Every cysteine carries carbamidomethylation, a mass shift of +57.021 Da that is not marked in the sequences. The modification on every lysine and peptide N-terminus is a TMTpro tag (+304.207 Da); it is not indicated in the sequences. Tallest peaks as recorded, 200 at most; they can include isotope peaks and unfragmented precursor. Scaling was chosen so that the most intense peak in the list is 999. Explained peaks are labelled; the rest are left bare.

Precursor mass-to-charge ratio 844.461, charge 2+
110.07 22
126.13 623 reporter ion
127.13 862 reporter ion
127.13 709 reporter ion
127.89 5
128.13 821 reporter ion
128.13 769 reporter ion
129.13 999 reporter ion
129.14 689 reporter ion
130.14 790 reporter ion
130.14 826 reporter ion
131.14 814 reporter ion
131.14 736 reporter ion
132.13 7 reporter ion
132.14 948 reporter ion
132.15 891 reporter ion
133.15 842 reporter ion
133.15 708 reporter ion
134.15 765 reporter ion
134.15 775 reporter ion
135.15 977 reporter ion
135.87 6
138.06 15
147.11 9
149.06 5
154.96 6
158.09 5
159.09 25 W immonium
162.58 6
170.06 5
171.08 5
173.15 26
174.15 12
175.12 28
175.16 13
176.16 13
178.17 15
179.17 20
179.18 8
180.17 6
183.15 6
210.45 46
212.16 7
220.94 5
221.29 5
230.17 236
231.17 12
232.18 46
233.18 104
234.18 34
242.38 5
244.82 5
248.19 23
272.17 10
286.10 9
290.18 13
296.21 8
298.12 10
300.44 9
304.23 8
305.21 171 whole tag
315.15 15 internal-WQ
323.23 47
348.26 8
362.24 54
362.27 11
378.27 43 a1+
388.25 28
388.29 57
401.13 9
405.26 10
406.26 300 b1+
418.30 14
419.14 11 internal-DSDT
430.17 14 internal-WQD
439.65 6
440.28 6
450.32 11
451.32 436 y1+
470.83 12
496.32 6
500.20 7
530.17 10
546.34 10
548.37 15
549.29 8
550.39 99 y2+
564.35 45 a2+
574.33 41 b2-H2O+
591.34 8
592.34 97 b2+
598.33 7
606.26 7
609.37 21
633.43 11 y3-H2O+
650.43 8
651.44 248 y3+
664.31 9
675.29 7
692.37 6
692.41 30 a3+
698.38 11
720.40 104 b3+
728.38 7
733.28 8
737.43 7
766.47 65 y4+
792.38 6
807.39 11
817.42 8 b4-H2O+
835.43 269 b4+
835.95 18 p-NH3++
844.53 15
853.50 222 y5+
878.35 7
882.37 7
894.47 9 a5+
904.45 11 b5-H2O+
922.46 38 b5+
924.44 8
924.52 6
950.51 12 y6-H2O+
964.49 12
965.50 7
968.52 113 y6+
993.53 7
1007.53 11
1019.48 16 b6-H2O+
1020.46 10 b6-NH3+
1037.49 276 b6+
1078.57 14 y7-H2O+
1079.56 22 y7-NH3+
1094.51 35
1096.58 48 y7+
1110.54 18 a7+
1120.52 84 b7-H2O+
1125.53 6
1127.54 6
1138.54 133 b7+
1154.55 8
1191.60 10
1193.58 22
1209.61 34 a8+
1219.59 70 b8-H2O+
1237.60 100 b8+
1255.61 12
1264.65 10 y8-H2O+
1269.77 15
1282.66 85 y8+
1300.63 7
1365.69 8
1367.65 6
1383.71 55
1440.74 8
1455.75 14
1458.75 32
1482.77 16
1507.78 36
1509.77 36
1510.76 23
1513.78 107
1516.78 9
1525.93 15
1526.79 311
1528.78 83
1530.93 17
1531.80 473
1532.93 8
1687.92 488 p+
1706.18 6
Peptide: TWQDSDTVK
Posterior probability: 99%
Next best: none in contention
Mods: only the fixed ones | Elemental formula: C62[13C]14H120N14[15N]4O24 | Monoisotopic mass: 1686.9074 Da | Bonds covered: 8 of 8 | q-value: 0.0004 | Protein match: Torsin-1A-interacting protein 2 (TOR1AIP2, Q8NFQ8) | Protein positions: 336-344 | Neutral mass: 1686.907 Da

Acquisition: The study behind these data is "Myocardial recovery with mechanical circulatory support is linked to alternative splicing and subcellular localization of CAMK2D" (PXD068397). Sample source (organism): Homo sapiens. For digestion, trypsin was used. For these measurements the instrument was Q Exactive HF-X. The peak lists were processed by MaxQuant, which moves fragments of known charge to their 1+ m/z.